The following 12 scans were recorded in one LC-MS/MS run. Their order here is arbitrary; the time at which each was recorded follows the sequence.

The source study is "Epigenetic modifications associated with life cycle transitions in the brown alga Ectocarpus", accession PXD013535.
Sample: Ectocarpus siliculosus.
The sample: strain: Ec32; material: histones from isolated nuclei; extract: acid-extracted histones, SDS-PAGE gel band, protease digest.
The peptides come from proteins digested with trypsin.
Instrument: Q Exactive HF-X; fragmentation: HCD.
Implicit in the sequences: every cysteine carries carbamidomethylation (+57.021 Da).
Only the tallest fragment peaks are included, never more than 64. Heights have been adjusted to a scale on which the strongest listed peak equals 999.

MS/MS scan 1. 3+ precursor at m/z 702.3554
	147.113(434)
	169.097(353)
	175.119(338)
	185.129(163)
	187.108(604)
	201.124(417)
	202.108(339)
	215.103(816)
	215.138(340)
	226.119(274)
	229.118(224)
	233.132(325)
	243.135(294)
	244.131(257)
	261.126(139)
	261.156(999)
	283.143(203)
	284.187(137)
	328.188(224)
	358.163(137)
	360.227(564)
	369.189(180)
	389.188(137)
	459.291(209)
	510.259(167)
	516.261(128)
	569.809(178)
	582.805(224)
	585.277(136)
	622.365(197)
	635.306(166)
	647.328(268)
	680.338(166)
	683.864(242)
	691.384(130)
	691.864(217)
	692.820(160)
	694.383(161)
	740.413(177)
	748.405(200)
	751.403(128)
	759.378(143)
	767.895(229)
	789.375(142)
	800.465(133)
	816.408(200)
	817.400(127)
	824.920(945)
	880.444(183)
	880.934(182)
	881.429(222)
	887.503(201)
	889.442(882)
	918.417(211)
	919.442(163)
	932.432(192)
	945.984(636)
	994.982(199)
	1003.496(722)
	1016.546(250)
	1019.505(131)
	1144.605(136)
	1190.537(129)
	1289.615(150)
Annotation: 147.113 (y1); 261.156 (y2); 360.227 (y3); 459.291 (y4); 751.403 (y6); 582.805 (y9^2); 647.328 (y10^2); 767.895 (y12^2); 824.920 (y13^2); 889.442 (y14^2); 945.984 (y15^2); 1003.496 (y16^2); 215.103 (b2); 328.188 (b3); 244.131 (y2-17); 759.378 (y12-17^2); 816.408 (y13-17^2); 880.444 (y14-18^2); 880.934 (y14-17^2); 994.982 (y16-17^2); 187.108 (a2); 201.124 (int(DL-28)); 215.138 (int(LE-28)); 229.118 (int(DL)); 243.135 (int(LE)); 358.163 (int(DLE)); 881.429 (y14-17^2+i)
Matches:
1) VDLENQLEREQEYVVNK (confidence 99%)
Recorded at 59.7 min

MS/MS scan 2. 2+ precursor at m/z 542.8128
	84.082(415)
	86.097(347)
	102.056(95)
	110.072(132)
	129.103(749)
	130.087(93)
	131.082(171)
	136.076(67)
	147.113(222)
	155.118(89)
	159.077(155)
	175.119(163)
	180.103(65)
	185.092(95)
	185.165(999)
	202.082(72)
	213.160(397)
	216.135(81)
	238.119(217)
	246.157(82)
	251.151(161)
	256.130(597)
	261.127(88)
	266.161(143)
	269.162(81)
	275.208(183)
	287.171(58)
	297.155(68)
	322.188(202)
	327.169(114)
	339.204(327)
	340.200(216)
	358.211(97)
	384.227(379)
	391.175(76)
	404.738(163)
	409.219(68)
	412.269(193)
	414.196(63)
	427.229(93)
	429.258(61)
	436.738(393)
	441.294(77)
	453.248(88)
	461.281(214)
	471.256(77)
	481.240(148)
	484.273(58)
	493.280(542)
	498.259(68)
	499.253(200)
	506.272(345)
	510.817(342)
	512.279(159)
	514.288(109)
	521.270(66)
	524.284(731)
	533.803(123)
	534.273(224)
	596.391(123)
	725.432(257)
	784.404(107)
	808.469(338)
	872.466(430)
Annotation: 147.113 (y1); 275.208 (y2); 412.269 (y3); 596.391 (y5); 725.432 (y6); 872.466 (y7); 436.738 (y7^2); 493.280 (y8^2); 213.160 (b2); 129.103 (y1-18); 130.087 (y1-17); 808.469 (y7-64); 404.738 (y7-64^2); 461.281 (y8-64^2); 484.273 (y8-18^2); 185.165 (a2); 510.817 (parent-64^2); 533.803 (parent-18^2); 322.188 (int(AIH)); 84.082 (Imm-K-17); 86.097 (Imm-L/I); 102.056 (Imm-E); 110.072 (Imm-H)
Matches:
1) VLM[+15.9949]EAIHKK (confidence 99%)
Recorded at 20.0 min

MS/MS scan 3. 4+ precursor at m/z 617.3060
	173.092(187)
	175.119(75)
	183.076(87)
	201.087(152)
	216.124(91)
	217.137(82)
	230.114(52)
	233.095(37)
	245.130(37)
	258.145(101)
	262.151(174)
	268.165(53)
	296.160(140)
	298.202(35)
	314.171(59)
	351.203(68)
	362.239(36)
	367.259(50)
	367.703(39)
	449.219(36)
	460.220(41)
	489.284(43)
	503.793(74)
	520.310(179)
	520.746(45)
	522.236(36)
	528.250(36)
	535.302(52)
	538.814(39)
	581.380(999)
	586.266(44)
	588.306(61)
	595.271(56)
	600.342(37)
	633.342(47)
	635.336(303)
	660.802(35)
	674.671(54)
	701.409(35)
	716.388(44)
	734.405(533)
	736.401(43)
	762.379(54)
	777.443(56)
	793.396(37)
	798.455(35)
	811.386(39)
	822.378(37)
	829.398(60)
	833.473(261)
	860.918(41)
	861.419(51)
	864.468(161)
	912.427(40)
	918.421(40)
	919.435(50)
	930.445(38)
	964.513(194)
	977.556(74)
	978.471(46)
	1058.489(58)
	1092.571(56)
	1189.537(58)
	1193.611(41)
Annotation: 362.239 (y3); 520.310 (y5); 635.336 (y6); 734.405 (y7); 367.703 (y7^2); 833.473 (y8); 964.513 (y9); 1092.571 (y10); 1193.611 (y11); 860.918 (y16^2); 674.671 (y19^3); 201.087 (b2); 314.171 (b3); 716.388 (y7-18); 588.306 (y11-18^2); 183.076 (b2-18); 296.160 (b3-18); 528.250 (b5-18); 173.092 (a2); 217.137 (int(LM-28)); 230.114 (int(TQ)); 233.095 (int(MT)); 245.130 (int(LM)); 460.220 (int(TQMV)); 861.419 (y16^2+i)
Matches:
1) EALMTTVHAM[+15.9949]TATQMVVDGTSKK (confidence 98%)
Recorded at 50.2 min

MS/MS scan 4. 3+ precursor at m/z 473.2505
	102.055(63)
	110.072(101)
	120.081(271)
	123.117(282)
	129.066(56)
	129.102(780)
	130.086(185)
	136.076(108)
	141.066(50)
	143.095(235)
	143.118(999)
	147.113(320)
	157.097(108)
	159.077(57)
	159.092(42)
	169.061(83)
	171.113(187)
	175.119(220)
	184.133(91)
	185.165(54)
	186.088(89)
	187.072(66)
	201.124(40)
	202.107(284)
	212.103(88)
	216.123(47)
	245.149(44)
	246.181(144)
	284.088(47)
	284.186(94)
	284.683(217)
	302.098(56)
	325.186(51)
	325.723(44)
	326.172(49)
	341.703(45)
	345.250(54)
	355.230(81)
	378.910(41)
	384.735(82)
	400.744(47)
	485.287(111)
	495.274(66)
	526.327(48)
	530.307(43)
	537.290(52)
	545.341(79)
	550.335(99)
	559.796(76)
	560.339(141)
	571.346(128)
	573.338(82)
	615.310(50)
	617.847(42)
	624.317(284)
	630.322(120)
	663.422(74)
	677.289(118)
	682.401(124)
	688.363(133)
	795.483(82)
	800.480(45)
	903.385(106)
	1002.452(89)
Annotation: 147.113 (y1); 246.181 (y2); 345.250 (y3); 571.346 (y5); 495.274 (y8^2); 559.796 (y9^2); 624.317 (y10^2); 171.113 (b2); 129.102 (y1-18); 130.086 (y1-17); 615.310 (y10-18^2); 143.118 (a2); 326.172 (int(PEV)); 102.055 (Imm-E); 120.081 (Imm-F)
Matches:
1) GLEEFRDPEVVK (confidence 99%)
Recorded at 48.2 min

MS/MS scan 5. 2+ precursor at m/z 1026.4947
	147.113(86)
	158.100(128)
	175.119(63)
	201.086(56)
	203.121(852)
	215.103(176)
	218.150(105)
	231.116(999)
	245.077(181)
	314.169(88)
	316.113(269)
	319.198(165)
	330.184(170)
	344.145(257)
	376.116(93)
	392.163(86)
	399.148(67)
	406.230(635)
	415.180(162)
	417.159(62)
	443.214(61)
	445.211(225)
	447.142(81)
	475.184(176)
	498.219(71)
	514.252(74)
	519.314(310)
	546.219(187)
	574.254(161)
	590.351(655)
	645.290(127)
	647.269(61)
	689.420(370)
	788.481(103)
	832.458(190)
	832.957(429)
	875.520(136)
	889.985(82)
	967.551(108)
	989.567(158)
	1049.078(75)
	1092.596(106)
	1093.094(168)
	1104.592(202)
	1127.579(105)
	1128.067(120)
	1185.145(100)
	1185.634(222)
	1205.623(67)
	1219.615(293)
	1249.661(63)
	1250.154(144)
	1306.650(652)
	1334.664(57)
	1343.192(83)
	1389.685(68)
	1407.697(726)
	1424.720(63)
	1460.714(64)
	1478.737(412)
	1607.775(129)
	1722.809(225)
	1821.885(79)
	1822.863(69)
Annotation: 147.113 (y1); 218.150 (y2); 319.198 (y3); 406.230 (y4); 519.314 (y5); 590.351 (y6); 689.420 (y7); 788.481 (y8); 875.520 (y9); 989.567 (y10); 1104.592 (y11); 1219.615 (y12); 1306.650 (y13); 1407.697 (y14); 1478.737 (y15); 1607.775 (y16); 1722.809 (y17); 1821.885 (y18); 231.116 (b2); 330.184 (b3); 445.211 (b4); 574.254 (b5); 645.290 (b6); 1389.685 (y14-18); 1460.714 (y15-18); 203.121 (a2); 201.086 (int(EA)); 215.103 (int(VD)); 245.077 (int(DE)); 314.169 (int(VVD)); 316.113 (int(DEA)); 344.145 (int(VDE)); 415.180 (int(VDEA)); 417.159 (int(DEAT)); 443.214 (int(VVDE))
Matches:
1) MVVDEATSDDNSVVALSTAK (confidence 99%)
Recorded at 61.6 min

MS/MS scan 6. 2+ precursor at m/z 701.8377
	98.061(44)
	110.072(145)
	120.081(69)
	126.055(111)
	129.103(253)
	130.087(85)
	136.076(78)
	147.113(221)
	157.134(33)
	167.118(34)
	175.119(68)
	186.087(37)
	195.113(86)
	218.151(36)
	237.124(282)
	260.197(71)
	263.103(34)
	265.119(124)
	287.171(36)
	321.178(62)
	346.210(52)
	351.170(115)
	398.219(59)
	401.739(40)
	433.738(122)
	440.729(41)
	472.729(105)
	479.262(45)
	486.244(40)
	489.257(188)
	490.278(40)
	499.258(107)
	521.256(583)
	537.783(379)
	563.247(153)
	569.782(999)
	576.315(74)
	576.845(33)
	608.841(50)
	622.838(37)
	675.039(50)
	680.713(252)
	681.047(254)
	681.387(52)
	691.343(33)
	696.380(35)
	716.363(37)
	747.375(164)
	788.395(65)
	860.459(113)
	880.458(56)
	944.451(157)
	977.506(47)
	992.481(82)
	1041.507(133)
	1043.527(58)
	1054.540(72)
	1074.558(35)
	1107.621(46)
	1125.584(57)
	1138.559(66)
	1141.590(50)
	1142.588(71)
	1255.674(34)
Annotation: 147.113 (y1); 351.170 (y3); 563.247 (y5); 944.451 (y9); 472.729 (y9^2); 1041.507 (y10); 521.256 (y10^2); 1138.559 (y11); 569.782 (y11^2); 265.119 (b2); 129.103 (y1-18); 130.087 (y1-17); 287.171 (y3-64); 880.458 (y9-64); 440.729 (y9-64^2); 977.506 (y10-64); 489.257 (y10-64^2); 1074.558 (y11-64); 537.783 (y11-64^2); 237.124 (a2); 167.118 (int(PP-28)); 186.087 (int(NA)); 195.113 (int(PP)); 479.262 (int(PPNAV)); 576.315 (int(PPPNAV)); 136.076 (Imm-Y)
Matches:
1) TYPPPNAVPDGM[+15.9949]K (confidence 99%)
Looks chimeric with: HGRIAM[+15.9949]LAIAGHLTQQNTR, 3+, precursor 702.04. Ions: 175.119 (y1); 747.375 (y6); 860.459 (y7); 1054.540 (y9); 1125.584 (y10)
Recorded at 37.0 min

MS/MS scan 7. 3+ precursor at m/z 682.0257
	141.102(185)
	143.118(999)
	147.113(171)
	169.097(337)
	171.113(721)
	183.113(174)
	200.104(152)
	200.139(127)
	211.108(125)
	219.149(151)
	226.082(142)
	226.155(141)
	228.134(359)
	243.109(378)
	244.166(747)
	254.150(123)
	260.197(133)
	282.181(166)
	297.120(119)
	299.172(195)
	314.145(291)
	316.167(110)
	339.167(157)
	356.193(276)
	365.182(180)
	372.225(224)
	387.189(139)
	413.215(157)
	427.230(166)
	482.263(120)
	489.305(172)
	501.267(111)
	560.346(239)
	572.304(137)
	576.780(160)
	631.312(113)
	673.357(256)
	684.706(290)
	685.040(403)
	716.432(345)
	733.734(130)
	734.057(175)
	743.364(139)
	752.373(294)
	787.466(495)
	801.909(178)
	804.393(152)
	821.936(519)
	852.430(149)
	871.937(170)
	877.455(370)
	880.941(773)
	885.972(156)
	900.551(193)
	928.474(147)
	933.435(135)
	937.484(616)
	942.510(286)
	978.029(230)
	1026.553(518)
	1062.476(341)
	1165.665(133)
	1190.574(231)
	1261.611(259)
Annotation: 147.113 (y1); 244.166 (y2); 372.225 (y4); 501.267 (y5); 572.304 (y6); 673.357 (y7); 804.393 (y8); 933.435 (y9); 1062.476 (y10); 1190.574 (y11); 1261.611 (y12); 631.312 (y12^2); 752.373 (y14^2); 801.909 (y15^2); 852.430 (y16^2); 880.941 (y17^2); 937.484 (y18^2); 171.113 (b2); 226.155 (y2-18); 743.364 (y14-18^2); 871.937 (y17-18^2); 928.474 (y18-18^2); 143.118 (a2); 141.102 (int(AP-28)); 169.097 (int(AP)); 200.139 (int(AK)); 387.189 (int(KEE))
Matches:
1) AVIGTVELAKEEMTAEGAPK (confidence 99%)
Looks chimeric with: INQAVFPALQGGPHEHQIAGVATQLK, 4+, precursor 681.87. Ions: 228.134 (b2); 260.197 (y2); 356.193 (b3); 427.230 (b4); 489.305 (y4); 716.432 (y7); 787.466 (y8); 900.551 (y9); 1165.665 (y11)
Recorded at 60.1 min

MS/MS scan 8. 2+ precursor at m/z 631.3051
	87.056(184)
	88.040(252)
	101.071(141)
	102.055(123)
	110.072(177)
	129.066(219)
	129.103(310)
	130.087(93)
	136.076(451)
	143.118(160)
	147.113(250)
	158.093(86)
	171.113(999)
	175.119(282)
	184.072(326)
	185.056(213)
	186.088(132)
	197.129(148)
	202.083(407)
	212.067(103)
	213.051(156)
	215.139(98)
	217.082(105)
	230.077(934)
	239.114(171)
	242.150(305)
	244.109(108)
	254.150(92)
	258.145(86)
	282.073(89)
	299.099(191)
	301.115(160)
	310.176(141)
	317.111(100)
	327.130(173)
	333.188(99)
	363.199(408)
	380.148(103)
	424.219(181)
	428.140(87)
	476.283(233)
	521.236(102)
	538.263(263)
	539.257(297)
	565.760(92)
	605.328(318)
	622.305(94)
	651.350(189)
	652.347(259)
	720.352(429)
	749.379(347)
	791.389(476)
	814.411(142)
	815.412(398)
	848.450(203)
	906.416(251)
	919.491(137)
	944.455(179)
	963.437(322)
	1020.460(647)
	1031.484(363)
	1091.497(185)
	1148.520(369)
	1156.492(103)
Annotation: 175.119 (y1); 363.199 (y3); 476.283 (y4); 605.328 (y5); 720.352 (y6); 791.389 (y7); 906.416 (y8); 963.437 (y9); 1020.460 (y10); 1091.497 (y11); 1148.520 (y12); 171.113 (b2); 242.150 (b3); 158.093 (y1-17); 565.760 (y12-18^2); 143.118 (a2); 622.305 (parent-18^2); 186.088 (int(GAG)); 301.115 (int(AGGD)); 88.040 (Imm-D); 102.055 (Imm-E)
Matches:
1) LGAGGDADEISTR (confidence 99%)
Looks chimeric with: NDSEYINNYK, 2+, precursor 630.28. Ions: 147.113 (y1); 230.077 (b2); 310.176 (y2); 317.111 (b3); 424.219 (y3); 538.263 (y4); 651.350 (y5); 814.411 (y6)
Recorded at 34.9 min

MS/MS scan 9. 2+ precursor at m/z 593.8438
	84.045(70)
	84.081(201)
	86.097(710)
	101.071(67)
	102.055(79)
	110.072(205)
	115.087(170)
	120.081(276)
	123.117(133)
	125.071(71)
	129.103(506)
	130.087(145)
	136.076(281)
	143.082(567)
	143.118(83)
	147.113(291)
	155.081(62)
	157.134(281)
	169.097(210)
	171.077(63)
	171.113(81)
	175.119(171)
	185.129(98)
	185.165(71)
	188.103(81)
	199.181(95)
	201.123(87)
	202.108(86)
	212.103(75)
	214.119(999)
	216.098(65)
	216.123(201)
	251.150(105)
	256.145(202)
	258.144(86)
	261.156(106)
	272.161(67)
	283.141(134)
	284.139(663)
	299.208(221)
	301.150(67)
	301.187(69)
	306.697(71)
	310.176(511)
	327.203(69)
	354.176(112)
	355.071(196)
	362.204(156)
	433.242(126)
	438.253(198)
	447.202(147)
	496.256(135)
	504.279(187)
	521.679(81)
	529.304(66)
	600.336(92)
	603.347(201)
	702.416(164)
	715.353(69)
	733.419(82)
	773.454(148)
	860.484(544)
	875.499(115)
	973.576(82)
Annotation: 147.113 (y1); 261.156 (y2); 362.204 (y3); 433.242 (y4); 504.279 (y5); 603.347 (y6); 702.416 (y7); 773.454 (y8); 860.484 (y9); 973.576 (y10); 143.082 (b2); 214.119 (b3); 327.203 (b4); 129.103 (y1-18); 130.087 (y1-17); 125.071 (b2-18); 115.087 (a2); 299.208 (a4); 258.144 (int(SAV)); 272.161 (int(AIS)); 84.081 (Imm-K-17); 86.097 (Imm-L/I)
Matches:
1) AAAISAVVAATNK (confidence 99%)
Recorded at 45.9 min

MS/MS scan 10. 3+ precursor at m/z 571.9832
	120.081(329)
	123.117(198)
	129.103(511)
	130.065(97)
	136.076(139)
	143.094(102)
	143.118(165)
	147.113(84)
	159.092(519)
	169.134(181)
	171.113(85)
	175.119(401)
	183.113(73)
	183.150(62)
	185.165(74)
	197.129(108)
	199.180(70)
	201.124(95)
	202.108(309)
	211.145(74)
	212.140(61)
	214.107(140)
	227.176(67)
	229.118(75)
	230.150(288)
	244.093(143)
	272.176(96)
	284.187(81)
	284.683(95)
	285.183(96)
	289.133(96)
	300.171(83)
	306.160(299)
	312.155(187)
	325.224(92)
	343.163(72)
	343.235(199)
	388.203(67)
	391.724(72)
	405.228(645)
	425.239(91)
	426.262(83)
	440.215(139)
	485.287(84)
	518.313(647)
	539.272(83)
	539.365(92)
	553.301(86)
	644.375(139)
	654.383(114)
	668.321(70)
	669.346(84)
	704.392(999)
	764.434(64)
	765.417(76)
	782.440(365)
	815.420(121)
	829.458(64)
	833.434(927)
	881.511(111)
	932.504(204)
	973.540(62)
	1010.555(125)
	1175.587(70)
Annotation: 175.119 (y1); 306.160 (y2); 405.228 (y3); 518.313 (y4); 704.392 (y5); 833.434 (y6); 932.504 (y7); 1175.587 (y9); 230.150 (b2); 343.235 (b3); 654.383 (b6); 782.440 (b7); 391.724 (b7^2); 881.511 (b8); 1010.555 (b9); 289.133 (y2-17); 388.203 (y3-17); 815.420 (y6-18); 212.140 (b2-18); 325.224 (b3-18); 764.434 (b7-18); 765.417 (b7-17); 169.134 (int(PV-28)); 183.150 (int(LP-28)); 197.129 (int(PV)); 201.124 (int(VE-28)); 211.145 (int(LP)); 229.118 (int(VE)); 244.093 (int(DQ)); 272.176 (int(WL-28)); 300.171 (int(WL)); 312.155 (int(PVD)); 343.163 (int(VDQ)); 425.239 (int(LPVD)); 440.215 (int(PVDQ)); 159.092 (Imm-W)
Matches:
1) TKLPVDQVEWLVMR (confidence 98%)
Recorded at 76.6 min

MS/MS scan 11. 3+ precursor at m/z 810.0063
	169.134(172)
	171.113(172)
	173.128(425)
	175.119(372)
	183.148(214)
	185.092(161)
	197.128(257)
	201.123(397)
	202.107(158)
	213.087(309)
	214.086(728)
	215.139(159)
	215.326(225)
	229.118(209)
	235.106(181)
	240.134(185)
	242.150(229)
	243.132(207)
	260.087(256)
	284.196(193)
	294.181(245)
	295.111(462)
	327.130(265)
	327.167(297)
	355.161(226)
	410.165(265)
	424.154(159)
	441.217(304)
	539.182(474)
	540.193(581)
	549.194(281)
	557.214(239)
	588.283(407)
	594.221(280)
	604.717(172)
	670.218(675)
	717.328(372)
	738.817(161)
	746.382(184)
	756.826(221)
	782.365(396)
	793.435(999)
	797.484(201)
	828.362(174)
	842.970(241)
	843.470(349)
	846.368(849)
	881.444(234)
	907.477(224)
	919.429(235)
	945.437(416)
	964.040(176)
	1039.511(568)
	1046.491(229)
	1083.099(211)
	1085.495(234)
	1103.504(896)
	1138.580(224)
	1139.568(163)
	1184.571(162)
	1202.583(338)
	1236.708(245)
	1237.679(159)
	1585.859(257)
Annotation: 294.181 (y2); 441.217 (y3); 588.283 (y4); 717.328 (y5); 846.368 (y6); 945.437 (y7); 1046.491 (y8); 1103.504 (y9); 1202.583 (y10); 295.111 (b2); 424.154 (b3); 539.182 (b4); 670.218 (b5); 828.362 (y6-18); 881.444 (y7-64); 1039.511 (y9-64); 1085.495 (y9-18); 1138.580 (y10-64); 1184.571 (y10-18); 327.130 (int(PDN))
Matches:
1) FM[+15.9949]EDMPDNTEVGTVEEFM[+15.9949]FK (confidence 99%)
Recorded at 78.0 min

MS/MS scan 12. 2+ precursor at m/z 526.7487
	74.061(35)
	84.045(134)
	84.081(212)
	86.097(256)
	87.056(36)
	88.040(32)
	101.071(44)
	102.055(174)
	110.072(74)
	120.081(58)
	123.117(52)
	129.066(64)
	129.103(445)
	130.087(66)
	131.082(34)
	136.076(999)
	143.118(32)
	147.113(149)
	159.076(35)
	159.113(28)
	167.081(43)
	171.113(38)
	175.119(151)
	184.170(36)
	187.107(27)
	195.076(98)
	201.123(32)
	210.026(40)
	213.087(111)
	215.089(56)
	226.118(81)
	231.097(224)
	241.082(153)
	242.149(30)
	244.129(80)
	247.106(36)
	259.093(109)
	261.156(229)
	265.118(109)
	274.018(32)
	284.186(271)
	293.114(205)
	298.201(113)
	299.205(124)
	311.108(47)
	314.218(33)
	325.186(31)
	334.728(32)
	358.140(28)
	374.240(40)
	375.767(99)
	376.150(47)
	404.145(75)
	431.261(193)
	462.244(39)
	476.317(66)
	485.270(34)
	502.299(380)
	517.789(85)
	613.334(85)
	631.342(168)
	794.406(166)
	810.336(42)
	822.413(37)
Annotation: 147.113 (y1); 261.156 (y2); 374.240 (y3); 431.261 (y4); 502.299 (y5); 631.342 (y6); 794.406 (y7); 259.093 (b2); 129.103 (y1-18); 130.087 (y1-17); 244.129 (y2-17); 485.270 (y5-17); 613.334 (y6-18); 241.082 (b2-18); 404.145 (b3-18); 102.055 (a1); 231.097 (a2); 101.071 (int(AG-28)); 129.066 (int(AG)); 143.118 (int(GL-28)); 171.113 (int(GL)); 242.149 (int(AGL)); 265.118 (int(EY-28)); 293.114 (int(EY)); 84.045 (Imm-E-18); 84.081 (Imm-K-17); 86.097 (Imm-L/I); 87.056 (Imm-N); 136.076 (Imm-Y)
Matches:
1) EEYEAGLNK (confidence 99%)
Recorded at 29.2 min